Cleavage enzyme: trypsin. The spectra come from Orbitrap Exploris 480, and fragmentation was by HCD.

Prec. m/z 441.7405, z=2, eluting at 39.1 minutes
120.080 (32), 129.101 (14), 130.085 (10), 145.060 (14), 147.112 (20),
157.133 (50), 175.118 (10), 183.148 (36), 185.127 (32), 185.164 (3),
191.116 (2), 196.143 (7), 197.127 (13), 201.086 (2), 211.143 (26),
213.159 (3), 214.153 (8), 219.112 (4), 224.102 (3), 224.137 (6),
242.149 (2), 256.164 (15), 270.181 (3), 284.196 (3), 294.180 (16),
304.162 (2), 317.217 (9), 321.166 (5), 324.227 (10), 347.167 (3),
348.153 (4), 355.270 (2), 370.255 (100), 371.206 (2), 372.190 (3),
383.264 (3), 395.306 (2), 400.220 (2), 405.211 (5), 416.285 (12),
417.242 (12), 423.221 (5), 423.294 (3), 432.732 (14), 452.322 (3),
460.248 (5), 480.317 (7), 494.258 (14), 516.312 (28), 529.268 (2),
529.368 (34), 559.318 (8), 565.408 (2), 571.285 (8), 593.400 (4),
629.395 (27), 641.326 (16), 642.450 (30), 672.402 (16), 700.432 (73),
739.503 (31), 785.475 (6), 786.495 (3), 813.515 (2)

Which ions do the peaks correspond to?
147.112,y1 +K
294.180,y2 +F
423.221,y3 +E
494.258,y4 +A
641.326,y5 +F
321.166,y5²⁺
242.149,b2 +QL
460.248,b4 +FA
129.101,y1-H2O
130.085,y1-NH3
405.211,y3-H2O
224.137,b2-H2O
371.206,b3-H2O
372.190,b3-NH3
571.285,b5-H2O
214.153,a2
432.732,prec-H2O²⁺
120.080,imm(F)

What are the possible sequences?
QLFAEFK
Match confidence: 99%
Next best: n/a

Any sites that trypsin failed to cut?
None were missed.

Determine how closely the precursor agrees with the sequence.
m/z calculated: 441.7396. Resulting error: +2.0 ppm.

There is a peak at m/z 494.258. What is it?
Ion y4 is the peak at m/z 494.258: the last 4 residues (AEFK), charge 1+.